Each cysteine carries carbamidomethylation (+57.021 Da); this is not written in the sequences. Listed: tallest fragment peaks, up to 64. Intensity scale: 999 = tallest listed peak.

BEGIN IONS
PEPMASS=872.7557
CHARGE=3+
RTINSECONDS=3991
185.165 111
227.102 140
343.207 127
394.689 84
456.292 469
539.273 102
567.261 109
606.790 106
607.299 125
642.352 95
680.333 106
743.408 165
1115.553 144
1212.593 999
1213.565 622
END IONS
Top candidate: LVSMMPEGPWLYPEDQTADLPAR
Confidence: 0.90
Calculated monoisotopic mass: 2615.2400 Da
Share of listed intensity explained: 67%
Bond coverage: 6 of 22
Order not shown by the fragments: L1-Y12, E14-Q16, A18-D19, P21-R23
Explained peaks:
343.21  y3+ +PAR
456.29  y4+ +L
642.35  y6+ +AD
743.41  y7+ +T
1115.55  y10+ +EDQ
1212.59  y11+ +P
606.79  y11++
185.17  a2+
227.10  internal-PE

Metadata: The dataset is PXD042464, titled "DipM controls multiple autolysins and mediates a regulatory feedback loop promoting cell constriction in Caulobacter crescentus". Derived from Caulobacter vibrioides. The sample: strain: NA1000 derivative; material: cells; extract: anti-FLAG co-immunoprecipitation after formaldehyde crosslinking. Digestion enzyme: trypsin. The fragmentation method was HCD, and the measurements were made on Q Exactive Plus.